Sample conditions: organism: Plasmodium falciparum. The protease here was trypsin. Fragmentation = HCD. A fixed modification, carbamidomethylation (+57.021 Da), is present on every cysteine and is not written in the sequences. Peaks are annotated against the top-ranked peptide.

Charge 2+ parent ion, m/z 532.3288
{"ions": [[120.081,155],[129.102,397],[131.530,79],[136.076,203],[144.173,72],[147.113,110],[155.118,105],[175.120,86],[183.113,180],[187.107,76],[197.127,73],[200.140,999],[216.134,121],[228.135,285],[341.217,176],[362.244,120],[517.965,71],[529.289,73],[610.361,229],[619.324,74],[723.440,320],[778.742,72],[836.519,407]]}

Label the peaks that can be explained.
y1 +K: 147.113
y3 +SK: 362.244
y5 +TF: 610.361
y6 +I: 723.440
y7 +L: 836.519
b2 +NL: 228.135
b3 +L: 341.217
y1-H2O: 129.102
a2: 200.140
int SK: 216.134
imm. F: 120.081

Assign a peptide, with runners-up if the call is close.
NLLITFSKK
Posterior probability: 99%